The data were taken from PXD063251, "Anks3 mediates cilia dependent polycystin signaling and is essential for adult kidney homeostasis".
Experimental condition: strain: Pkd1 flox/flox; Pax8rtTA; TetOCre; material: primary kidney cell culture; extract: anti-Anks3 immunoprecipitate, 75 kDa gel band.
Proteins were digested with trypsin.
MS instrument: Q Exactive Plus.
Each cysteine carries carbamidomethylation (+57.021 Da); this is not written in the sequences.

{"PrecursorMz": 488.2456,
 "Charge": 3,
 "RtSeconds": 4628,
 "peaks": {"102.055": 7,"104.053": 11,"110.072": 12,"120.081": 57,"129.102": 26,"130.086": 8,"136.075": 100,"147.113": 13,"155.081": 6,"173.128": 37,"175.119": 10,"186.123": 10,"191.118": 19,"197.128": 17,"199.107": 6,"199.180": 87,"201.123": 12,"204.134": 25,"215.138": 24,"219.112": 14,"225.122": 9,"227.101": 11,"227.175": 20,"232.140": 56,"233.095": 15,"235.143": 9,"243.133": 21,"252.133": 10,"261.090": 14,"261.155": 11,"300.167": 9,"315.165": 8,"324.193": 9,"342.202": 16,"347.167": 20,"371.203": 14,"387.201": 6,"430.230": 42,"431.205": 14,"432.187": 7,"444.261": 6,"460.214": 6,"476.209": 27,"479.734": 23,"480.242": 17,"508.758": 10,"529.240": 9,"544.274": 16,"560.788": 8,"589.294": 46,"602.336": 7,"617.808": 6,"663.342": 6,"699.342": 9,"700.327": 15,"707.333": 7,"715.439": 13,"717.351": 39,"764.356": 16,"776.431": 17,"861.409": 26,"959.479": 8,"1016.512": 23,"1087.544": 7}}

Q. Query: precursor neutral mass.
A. By the relation M = (m/z − 1.00728) × 3, M is 1461.715 Da.

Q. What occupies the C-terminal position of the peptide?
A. Lysine [K].

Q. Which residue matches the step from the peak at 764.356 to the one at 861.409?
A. A difference of 97.053 is observed; it matches proline (P), residue mass 97.053.

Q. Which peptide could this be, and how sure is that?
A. ELVYPPGYNPEGK
Match confidence: secure

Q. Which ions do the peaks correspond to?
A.
mz,ion
102.055,a_1
129.102,y_1-H2O
130.086,y_1-NH3
136.075,Imm-Y
147.113,y_1
186.123,y_2-H2O
204.134,y_2
215.138,a_2
225.122,b_2-H2O
243.133,b_2
252.133,internal-PPG
315.165,y_3-H2O
324.193,b_3-H2O
342.202,b_3
430.230,y_4
431.205,y_8++
432.187,internal-PGYN
479.734,y_9++
529.240,internal-PPGYN
544.274,y_5
707.333,y_6
764.356,y_7
861.409,y_8

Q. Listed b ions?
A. b2 and b3.

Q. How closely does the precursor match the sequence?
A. The error is +0.7 ppm, given a calculated m/z of 488.2453.

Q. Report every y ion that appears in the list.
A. y1, y2, y4, y5, y6, y7, y8 and y9.